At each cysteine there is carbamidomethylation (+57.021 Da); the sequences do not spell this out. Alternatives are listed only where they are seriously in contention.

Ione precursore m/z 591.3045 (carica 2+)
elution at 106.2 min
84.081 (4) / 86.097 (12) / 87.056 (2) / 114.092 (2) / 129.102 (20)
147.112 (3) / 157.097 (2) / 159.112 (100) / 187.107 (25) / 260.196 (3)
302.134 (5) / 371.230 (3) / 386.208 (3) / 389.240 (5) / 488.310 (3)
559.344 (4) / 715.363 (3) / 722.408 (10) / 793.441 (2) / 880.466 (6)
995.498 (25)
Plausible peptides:
1. SVDSAYAVELK (99%)
Calculated mass: 1180.5976 Da | Share of listed intensity explained: 95% | Bond coverage: 9 of 10 | Taxon: Pseudomonas putida | Neutral mass: 1180.594 Da | Order taken from the database: S1-V2
Assigned peaks: 147.112 y1 | 260.196 y2 | 389.240 y3 | 488.310 y4 | 559.344 y5 | 722.408 y6 | 793.441 y7 | 880.466 y8 | 995.498 y9 | 187.107 b2 | 302.134 b3 | 129.102 y1-H2O | 371.230 y3-H2O | 159.112 a2 | 84.081 immonium K-NH3 | 86.097 immonium L/I

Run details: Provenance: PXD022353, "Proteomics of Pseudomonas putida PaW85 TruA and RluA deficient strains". Sample organism: Pseudomonas putida KT2440. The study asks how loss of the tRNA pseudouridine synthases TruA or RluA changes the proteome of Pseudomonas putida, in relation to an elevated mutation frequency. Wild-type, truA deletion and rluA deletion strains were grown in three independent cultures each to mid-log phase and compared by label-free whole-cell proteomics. Conditions of this sample: strain: PaW85 (KT2440 isogenic); material: whole cells; genotype: rluA deletion; medium: M9 glucose + casamino acids; time: mid-log phase. Cleaved with trypsin. Measurements were performed with LTQ Orbitrap XL as the instrument.